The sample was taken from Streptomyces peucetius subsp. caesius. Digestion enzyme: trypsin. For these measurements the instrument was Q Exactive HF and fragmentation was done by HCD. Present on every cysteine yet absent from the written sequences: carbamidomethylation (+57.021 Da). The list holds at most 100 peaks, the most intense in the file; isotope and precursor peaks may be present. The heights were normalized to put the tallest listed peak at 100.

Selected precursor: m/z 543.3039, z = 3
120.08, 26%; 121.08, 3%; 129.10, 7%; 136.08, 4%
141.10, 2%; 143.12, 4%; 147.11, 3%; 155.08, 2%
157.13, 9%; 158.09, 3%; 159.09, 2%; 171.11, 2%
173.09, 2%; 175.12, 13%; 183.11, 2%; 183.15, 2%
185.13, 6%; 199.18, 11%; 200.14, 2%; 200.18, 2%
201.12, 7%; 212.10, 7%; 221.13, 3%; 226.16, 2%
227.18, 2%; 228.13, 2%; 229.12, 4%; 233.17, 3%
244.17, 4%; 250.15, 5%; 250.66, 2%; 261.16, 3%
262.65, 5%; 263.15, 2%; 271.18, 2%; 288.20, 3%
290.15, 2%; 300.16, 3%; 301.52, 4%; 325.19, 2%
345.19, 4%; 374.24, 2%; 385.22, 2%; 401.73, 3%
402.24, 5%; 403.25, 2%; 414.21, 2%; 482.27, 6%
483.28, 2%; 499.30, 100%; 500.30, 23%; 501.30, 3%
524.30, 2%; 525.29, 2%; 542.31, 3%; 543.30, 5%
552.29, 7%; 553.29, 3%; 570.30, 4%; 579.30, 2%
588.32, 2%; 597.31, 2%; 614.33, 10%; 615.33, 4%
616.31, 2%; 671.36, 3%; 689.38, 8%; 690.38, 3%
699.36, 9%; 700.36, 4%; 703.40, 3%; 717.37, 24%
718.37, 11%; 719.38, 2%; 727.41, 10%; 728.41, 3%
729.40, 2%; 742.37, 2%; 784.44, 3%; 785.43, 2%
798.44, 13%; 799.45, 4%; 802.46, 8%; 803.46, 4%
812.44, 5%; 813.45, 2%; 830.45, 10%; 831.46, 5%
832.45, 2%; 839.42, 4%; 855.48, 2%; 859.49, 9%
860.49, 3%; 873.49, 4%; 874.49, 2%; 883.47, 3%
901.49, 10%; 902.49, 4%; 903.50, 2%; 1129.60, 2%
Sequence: EAGRGVFIALDPNIR (99%)
Chemical formula: C72H118N22O21
Theoretical neutral mass: 1626.8842 Da
Share of listed intensity explained: 77%
Backbone bonds with an ion: 10 of 14
Fragment matches: 120.08 (immonium F), 121.08 (immonium F isotope), 157.13 (IA-CO internal), 158.09 (y(1)-NH3), 173.09 (a(2)), 175.12 (y(1)), 185.13 (IA internal), 200.14 (NI-CO internal), 201.12 (LD-CO internal), 212.10 (PN internal), 228.13 (NI internal), 229.12 (LD internal), 233.17 (FI-CO internal), 250.15 (y(4)++), 250.66 (y(4)++ isotope), 261.16 (FI internal), 271.18 (y(2)-NH3), 288.20 (y(2)), 300.16 (ALD internal), 385.22 (y(3)-NH3), 402.24 (y(3)), 403.25 (y(3) isotope), 414.21 (b(4)), 482.27 (y(4)-NH3), 483.28 (y(4)-NH3 isotope), 499.30 (y(4)), 500.30 (y(4) isotope), 501.30 (y(4) 2nd isotope), 542.31 (a(6)), 543.30 (prec+++), 552.29 (b(6)-H2O), 553.29 (b(6)-H2O isotope), 570.30 (b(6)), 597.31 (y(5)-NH3), 614.33 (y(5)), 615.33 (y(5) isotope), 689.38 (a(7)), 690.38 (a(7) isotope), 699.36 (b(7)-H2O), 700.36 (b(7)-H2O isotope), 717.37 (b(7)), 718.37 (b(7) isotope), 719.38 (b(7) 2nd isotope), 727.41 (y(6)), 728.41 (y(6) isotope), 798.44 (y(7)), 799.45 (y(7) isotope), 802.46 (a(8)), 812.44 (b(8)-H2O), 813.45 (b(8)-H2O isotope), 830.45 (b(8)), 831.46 (b(8) isotope), 873.49 (a(9)), 874.49 (a(9) isotope), 883.47 (b(9)-H2O), 901.49 (b(9)), 902.49 (b(9) isotope), 903.50 (b(9) 2nd isotope), 1129.60 (b(11))